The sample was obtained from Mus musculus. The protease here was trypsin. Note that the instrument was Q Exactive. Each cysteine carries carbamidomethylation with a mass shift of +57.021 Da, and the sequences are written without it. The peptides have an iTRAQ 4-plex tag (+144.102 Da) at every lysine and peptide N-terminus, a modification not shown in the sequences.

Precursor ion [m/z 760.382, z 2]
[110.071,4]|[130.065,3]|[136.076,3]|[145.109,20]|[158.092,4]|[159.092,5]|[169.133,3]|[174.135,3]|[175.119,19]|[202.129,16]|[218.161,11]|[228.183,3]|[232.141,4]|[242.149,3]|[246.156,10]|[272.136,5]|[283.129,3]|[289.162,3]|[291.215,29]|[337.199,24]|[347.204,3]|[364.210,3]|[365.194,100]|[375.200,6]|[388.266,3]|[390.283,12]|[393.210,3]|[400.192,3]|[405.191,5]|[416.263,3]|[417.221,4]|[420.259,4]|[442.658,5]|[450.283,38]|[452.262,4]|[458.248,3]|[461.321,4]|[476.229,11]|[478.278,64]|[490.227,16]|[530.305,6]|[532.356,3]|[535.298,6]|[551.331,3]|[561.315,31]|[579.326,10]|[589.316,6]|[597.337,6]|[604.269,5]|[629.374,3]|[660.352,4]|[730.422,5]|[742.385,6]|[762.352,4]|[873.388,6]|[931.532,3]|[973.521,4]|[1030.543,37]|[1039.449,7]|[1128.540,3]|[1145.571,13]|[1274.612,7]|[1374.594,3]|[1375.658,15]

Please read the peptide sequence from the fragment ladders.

With a charge of 2+, the precursor at m/z 760.382 amounts to 1518.749 Da as a neutral molecule.

y ions read from the C-terminal end; the starting point is water plus a proton (19.018):
y1 175.119: +156.101 = R
y2 289.162: +114.043 = N
y3 417.221: +128.059 = Q
y4 530.305: +113.084 = L/I
y5 629.374: +99.069 = V
y6 730.422: +101.048 = T
y8 973.521: +243.099 = possibly D + Q, or E + N, or G + W (order not shown)
y9 1030.543: +57.022 = G
y10 1145.571: +115.028 = a gap consistent with D
y11 1274.612: +129.041 = E
How far from the last y ion to MH+? 245.14 = T with the terminal +144.10

With a proton (1.007) as the starting point, the b ladder from the N-terminus reads:
b1 246.156: +245.149 = T with the terminal +144.10
b2 375.200: +129.044 = E
b3 490.227: +115.027 = a gap consistent with D
b? 604.269: +114.042 = a gap consistent with N, or G + G

Across the two ladders, b 604.269 to the complement of y 973.521: 57.03 = G
Across the two ladders, b 604.269 to the complement of y 730.422: 186.07 = W

That gives TE(115.027 Da)GGWTVLQNR; these steps do not settle the rest. Mass does not tell L from I, so L stands for either.

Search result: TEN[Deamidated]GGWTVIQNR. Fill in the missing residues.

115.027: N[Deamidated], 115.027 by calculation
Whole peptide: calculated 1518.755 Da, measured 1518.749.

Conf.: 99%
Fragment annotation:
- whole tag, 145.109
- y1-NH3, 158.092
- W immonium, 159.092
- y1, 175.119
- a1, 218.161
- b1, 246.156
- y2-NH3, 272.136
- y2, 289.162
- a2, 347.204
- b2, 375.200
- y3-NH3, 400.192
- y3, 417.221
- b3, 490.227
- y4, 530.305
- b5, 604.269
- y5, 629.374
- y6, 730.422
- b7-H2O, 873.388
- y8, 973.521
- y9, 1030.543
- y10-NH3, 1128.540
- y10, 1145.571
- y11, 1274.612